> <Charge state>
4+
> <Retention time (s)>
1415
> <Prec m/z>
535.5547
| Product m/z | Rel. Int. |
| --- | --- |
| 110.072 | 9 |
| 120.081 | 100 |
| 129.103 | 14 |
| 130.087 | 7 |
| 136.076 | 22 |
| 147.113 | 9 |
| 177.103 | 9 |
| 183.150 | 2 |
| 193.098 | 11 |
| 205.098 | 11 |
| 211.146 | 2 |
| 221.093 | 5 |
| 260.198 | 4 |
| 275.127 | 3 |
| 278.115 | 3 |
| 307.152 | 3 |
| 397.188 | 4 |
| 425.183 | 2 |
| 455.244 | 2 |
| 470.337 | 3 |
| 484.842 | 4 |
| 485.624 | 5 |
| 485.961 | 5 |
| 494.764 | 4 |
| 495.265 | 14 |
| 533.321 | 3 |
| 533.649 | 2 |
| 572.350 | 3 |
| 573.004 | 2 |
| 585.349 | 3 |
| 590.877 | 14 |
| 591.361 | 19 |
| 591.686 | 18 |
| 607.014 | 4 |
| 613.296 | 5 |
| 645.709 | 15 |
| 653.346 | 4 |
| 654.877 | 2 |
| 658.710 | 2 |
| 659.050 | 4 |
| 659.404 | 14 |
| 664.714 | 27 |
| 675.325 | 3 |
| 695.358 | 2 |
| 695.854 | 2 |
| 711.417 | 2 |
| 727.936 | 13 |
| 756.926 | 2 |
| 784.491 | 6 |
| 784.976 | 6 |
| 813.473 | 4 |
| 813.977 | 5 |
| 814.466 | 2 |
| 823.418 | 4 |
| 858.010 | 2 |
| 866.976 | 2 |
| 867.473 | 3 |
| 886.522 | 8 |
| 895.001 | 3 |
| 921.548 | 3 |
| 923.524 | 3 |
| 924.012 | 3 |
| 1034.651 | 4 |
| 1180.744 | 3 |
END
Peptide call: FGYGFIHHPDRLTKPLIK (confidence 0.99)
Formula: C103H155N27O23 | Calculated monoisotopic mass: 2138.1789 Da | Precursor error: +5.0 ppm | Intensity explained: 70% | Bonds covered: 11 of 17 | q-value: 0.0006 | Measured neutral mass: 2138.190 Da
Identified fragments:
Imm-H: 110.072
Imm-F: 120.081
y1-H2O: 129.103
y1-NH3: 130.087
Imm-Y: 136.076
y1: 147.113
a2: 177.103
internal-PL-CO: 183.150
internal-GY-CO: 193.098
b2: 205.098
internal-PL: 211.146
internal-GY: 221.093
y2: 260.198
internal-HH: 275.127
internal-GYG: 278.115
a4: 397.188
b4: 425.183
internal-GFIH: 455.244
y4: 470.337
y8^2: 484.842
y12^3: 485.624
y12^3 iso1: 485.961
y14^3: 572.350
y10^2: 590.877
y16^3: 645.709
y11^2: 659.404
y17^3: 664.714
internal-PDRLTK: 711.417
y12^2: 727.936
y14^2: 858.010
y15^2: 886.522
y10: 1180.744

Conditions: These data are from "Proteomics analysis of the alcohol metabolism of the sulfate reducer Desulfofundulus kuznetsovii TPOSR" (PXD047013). Species sampled: Desulfofundulus sp. TPOSR. Recorded for this sample: strain: TPOSR (DSM 110707); genome: GCF_011393055.1; material: cells; treatment: lactate (20 mM) as electron donor; time: mid-exponential phase. Digestion protease: trypsin. The peptide ions were fragmented by HCD; the mass spectrometer was Orbitrap Exploris 480.